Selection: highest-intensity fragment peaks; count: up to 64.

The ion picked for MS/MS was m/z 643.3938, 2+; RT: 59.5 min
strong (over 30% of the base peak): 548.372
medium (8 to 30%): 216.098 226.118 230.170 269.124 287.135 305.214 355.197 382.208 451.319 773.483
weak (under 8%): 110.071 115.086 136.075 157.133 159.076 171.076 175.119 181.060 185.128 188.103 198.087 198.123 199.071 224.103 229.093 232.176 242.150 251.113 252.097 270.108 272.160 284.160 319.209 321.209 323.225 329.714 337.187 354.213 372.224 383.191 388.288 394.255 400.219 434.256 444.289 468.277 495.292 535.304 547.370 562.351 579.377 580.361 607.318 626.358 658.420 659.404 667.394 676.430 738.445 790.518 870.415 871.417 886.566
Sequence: QSAILPQPK[TMTpro]
Conf.: 0.99
PTMs: a TMTpro tag on K9
Monoisotopic mass: 1284.7726 Da
Precursor mass error: +0.3 ppm
Explained intensity: 70%
Bonds covered: 7 of 8
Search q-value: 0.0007
Precursor neutral mass: 1284.773 Da
Order taken from the database: Q1-S2
Matched peaks: int(AI-CO) = 157.133, int(SA) = 159.076, int(AI) = 185.128, a2 = 188.103, b2-H2O = 198.087, int(PQ-CO) = 198.123, b2-NH3 = 199.071, b2 = 216.098, int(PQ) = 226.118, b3-H2O = 269.124, b3-NH3 = 270.108, int(SAI) = 272.160, b3 = 287.135, intact tag = 305.214, a4 = 372.224, b4-H2O = 382.208, b4-NH3 = 383.191, b4 = 400.219, y1 = 451.319, b5-H2O = 495.292, y2 = 548.372, y3-H2O = 658.420, y3-NH3 = 659.404, y3 = 676.430, y4 = 773.483, y5 = 886.566

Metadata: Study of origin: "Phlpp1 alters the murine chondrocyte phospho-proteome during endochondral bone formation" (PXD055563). The analysed material came from Mus musculus. The sample: material: chondrocytes; extract: total protein (unenriched); fraction: 01. The peptides result from digestion with trypsin. Data were collected on Orbitrap Fusion Lumos.